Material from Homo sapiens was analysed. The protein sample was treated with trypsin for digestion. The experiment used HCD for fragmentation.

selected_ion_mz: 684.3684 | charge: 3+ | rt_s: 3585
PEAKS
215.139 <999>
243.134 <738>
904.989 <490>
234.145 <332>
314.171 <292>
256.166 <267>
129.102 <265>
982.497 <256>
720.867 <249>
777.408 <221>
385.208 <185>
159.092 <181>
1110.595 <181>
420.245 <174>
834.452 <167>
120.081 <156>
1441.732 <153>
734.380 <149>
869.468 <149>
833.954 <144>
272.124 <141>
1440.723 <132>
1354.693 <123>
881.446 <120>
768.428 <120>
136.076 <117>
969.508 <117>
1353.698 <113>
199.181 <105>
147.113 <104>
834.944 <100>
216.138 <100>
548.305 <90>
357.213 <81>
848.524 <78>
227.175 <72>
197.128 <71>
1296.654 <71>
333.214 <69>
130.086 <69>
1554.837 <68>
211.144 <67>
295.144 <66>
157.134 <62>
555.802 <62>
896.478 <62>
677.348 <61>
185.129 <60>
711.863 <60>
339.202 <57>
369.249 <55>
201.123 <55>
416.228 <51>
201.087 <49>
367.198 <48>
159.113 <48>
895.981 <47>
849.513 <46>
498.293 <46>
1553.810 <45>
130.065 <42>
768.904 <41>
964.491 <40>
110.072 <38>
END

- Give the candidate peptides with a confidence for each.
  - LEAAILSGWKTFWQSVSK: 0.99

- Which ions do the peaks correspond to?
  120.081 immonium F, 129.102 y1-H2O+, 130.086 y1-NH3+, 147.113 y1+, 157.134 internal-AI-CO, 159.092 immonium W, 185.129 internal-AI, 199.181 internal-IL-CO, 201.087 internal-EA, 201.123 internal-LS, 215.139 a2+, 227.175 internal-IL, 234.145 y2+, 243.134 b2+, 256.166 internal-AAI, 272.124 internal-EAA, 314.171 b3+, 333.214 y3+, 357.213 a4+, 367.198 b4-H2O+, 369.249 internal-AAIL, 385.208 b4+, 416.228 internal-WKT, 420.245 y4+, 498.293 b5+, 548.305 y5+, 555.802 y9++, 677.348 y11++, 711.863 y12-H2O++, 720.867 y12++, 734.380 y6+, 768.904 y13-NH3++, 777.408 y13++, 833.954 y14++, 834.452 y14++ 13C, 869.468 y15++, 881.446 y7+, 895.981 y16-H2O++, 896.478 y16-NH3++, 904.989 y16++, 964.491 y8-H2O+, 969.508 y17++, 982.497 y8+, 1110.595 y9+, 1353.698 y11+, 1354.693 y11+ 13C, 1440.723 y12+, 1441.732 y12+ 13C, 1553.810 y13+